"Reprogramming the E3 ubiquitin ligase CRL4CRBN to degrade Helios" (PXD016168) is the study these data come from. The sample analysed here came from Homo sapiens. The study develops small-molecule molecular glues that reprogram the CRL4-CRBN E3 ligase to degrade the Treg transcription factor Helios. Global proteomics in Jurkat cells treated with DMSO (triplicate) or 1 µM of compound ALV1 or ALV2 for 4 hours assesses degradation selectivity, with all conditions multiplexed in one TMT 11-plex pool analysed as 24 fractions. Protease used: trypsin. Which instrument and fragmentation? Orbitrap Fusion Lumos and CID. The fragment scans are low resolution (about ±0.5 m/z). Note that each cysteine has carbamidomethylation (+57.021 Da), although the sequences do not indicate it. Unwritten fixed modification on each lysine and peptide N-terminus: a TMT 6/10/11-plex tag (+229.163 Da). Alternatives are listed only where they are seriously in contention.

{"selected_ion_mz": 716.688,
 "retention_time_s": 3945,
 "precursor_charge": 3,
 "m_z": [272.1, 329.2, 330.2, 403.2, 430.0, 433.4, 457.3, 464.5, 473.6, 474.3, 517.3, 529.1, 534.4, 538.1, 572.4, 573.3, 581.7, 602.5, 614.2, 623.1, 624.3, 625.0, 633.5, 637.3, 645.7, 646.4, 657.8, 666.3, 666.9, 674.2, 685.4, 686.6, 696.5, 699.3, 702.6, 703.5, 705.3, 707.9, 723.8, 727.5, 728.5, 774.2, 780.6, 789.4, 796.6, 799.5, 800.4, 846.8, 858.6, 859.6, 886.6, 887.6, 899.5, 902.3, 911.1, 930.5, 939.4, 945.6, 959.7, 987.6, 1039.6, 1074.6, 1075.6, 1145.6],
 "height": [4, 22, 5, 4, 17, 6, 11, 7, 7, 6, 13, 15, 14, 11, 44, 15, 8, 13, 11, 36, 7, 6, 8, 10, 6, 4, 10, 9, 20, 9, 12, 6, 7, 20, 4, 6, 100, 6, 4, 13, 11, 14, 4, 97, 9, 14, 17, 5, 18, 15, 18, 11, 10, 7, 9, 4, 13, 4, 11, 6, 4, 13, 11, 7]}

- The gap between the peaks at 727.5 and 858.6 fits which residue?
  Difference 131.1, in line with methionine (M) (residue mass 131.0).

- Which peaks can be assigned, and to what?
  572.4 → y(5)+
623.1 → b(10)-H2O++
329.2 → y(3)+
858.6 → b(6)+
886.6 → y(8)+
430.0 → b(6)++
573.3 → y(5)+ M+1
799.5 → y(7)+
1074.6 → y(10)+ or b(8)+
517.3 → b(3)+
602.5 → y(11)++
727.5 → b(5)+
685.4 → y(6)+
538.1 → y(10)++
887.6 → y(8)+ M+1
457.3 → y(4)+
581.7 → b(9)++
686.6 → y(6)+ M+1
987.6 → y(9)+
272.1 → y(2)+
945.6 → b(7)+

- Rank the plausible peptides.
  TGEPLMSESTSNIDQGPR
Confidence: 99%

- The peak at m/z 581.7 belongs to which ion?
  The annotation at m/z 581.7 is b(9)++, which stands for the first 9 residues (TGEPLMSES), charge 2+.

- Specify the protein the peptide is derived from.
  Bromodomain adjacent to zinc finger domain protein 1A (BAZ1A, Q9NRL2), residues 859 to 876.